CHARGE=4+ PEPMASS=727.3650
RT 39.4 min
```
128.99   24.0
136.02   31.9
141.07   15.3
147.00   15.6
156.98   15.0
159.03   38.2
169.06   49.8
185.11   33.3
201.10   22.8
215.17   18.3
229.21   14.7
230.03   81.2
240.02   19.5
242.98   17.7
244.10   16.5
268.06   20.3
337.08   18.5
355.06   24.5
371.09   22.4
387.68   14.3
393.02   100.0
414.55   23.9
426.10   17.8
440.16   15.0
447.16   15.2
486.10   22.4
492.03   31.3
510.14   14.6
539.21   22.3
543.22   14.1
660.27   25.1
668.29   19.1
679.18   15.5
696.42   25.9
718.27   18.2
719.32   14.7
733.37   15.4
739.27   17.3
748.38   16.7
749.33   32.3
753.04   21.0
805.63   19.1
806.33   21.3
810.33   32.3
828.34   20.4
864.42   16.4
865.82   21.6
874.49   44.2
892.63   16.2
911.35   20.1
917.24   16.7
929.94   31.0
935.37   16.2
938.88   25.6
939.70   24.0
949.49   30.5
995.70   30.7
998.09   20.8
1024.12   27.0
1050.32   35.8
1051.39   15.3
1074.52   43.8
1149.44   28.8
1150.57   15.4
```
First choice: DNYVPAVSALEQDIIEVDADTKEMLK
Estimated probability: 99%
Could also be: none in contention
Molecular formula: C126H204N30O46S; Calculated monoisotopic mass: 2905.4267 Da; Mass error: +1.5 ppm
Assignments:
```
128.99   24.0 = y1-18
136.02   31.9 = Y immonium
141.07   15.3 = ?
147.00   15.6 = y1
156.98   15.0 = ?
159.03   38.2 = ?
169.06   49.8 = ?
185.11   33.3 = ?
201.10   22.8 = ?
215.17   18.3 = ?
229.21   14.7 = ?
230.03   81.2 = b2
240.02   19.5 = ?
242.98   17.7 = y2-17
244.10   16.5 = ?
268.06   20.3 = ?
337.08   18.5 = ?
355.06   24.5 = ?
371.09   22.4 = ?
387.68   14.3 = ?
393.02   100.0 = b3
414.55   23.9 = ?
426.10   17.8 = ?
440.16   15.0 = ?
447.16   15.2 = ?
486.10   22.4 = ?
492.03   31.3 = b4
510.14   14.6 = ?
539.21   22.3 = ?
543.22   14.1 = ?
660.27   25.1 = b6
668.29   19.1 = ?
679.18   15.5 = ?
696.42   25.9 = y12(2+)
718.27   18.2 = ?
719.32   14.7 = ?
733.37   15.4 = ?
739.27   17.3 = ?
748.38   16.7 = ?
749.33   32.3 = y6
753.04   21.0 = y13(2+)
805.63   19.1 = ?
806.33   21.3 = ?
810.33   32.3 = y14(2+)
828.34   20.4 = b8-18
864.42   16.4 = y7
865.82   21.6 = ?
874.49   44.2 = y15(2+)
892.63   16.2 = ?
911.35   20.1 = ?
917.24   16.7 = b9
929.94   31.0 = ?
935.37   16.2 = y8
938.88   25.6 = y16(2+)
939.70   24.0 = ?
949.49   30.5 = ?
995.70   30.7 = y17(2+)
998.09   20.8 = ?
1024.12   27.0 = ?
1050.32   35.8 = y9
1051.39   15.3 = y9 M+1
1074.52   43.8 = y19(2+)
1149.44   28.8 = y10
1150.57   15.4 = y10 M+1
```

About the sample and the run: Species listed for the study: Drosophila melanogaster and Homo sapiens. Conditions of this sample: strain: S2. Digestion of the proteins employed trypsin. Measured on Orbitrap Fusion. Fragment m/z values are accurate only to about 0.5.